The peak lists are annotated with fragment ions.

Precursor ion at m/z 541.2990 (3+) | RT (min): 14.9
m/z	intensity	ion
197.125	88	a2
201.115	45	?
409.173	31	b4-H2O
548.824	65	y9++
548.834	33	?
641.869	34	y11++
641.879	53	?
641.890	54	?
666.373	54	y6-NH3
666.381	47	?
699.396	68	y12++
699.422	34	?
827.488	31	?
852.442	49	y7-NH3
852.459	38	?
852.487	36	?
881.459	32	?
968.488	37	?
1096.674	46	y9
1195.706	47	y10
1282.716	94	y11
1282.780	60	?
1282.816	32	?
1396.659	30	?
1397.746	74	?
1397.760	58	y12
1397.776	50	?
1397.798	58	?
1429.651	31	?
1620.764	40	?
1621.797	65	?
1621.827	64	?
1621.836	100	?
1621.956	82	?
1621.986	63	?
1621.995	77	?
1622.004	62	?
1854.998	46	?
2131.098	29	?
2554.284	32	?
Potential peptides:
  (-17.03)-QIDSVKVWPRRPTG (90%)
Mass error: +1.0 ppm
Backbone bonds with an ion: 4 of 13
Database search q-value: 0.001
Protein match: Alpha-2-HS-glycoprotein (AHSG, P12763)
Residues: 62-75
Protein's organism: Bos taurus
Measured neutral mass: 1620.875 Da

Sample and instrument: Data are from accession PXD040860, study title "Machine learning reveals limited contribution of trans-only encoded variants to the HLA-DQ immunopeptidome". Taxon: Homo sapiens. Digestion enzyme: none used. These spectra were measured on TripleTOF 5600.